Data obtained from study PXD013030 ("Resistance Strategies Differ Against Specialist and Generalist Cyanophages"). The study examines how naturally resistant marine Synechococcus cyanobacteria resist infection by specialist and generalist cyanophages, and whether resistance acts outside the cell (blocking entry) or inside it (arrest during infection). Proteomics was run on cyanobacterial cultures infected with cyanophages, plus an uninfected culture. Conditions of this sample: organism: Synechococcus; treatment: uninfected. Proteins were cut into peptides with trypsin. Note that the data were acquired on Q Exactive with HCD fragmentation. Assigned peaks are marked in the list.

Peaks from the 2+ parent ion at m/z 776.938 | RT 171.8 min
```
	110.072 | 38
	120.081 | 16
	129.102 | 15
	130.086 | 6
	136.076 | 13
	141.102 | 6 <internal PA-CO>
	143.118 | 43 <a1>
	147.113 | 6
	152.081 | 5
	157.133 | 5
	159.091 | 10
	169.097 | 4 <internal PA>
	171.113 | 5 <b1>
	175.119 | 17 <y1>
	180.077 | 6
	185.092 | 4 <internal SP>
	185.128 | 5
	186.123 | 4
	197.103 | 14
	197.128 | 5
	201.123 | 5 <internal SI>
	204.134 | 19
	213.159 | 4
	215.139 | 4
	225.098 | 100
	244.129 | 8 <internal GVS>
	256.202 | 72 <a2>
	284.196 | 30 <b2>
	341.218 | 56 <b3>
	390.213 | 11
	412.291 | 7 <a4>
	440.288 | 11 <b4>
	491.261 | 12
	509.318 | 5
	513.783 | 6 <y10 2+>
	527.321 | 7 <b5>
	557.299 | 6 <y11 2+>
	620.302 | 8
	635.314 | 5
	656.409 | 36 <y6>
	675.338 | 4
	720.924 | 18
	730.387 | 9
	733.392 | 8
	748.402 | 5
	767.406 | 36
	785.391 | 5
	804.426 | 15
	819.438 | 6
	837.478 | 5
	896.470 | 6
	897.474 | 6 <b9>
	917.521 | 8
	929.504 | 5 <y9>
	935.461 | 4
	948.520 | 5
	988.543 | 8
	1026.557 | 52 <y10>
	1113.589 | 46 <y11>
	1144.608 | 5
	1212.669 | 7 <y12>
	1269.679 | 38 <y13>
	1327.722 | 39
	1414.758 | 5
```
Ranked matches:
* [+57.0215]-LLGVSPSADPASILR, 80%
Neutral mass: 1551.861 Da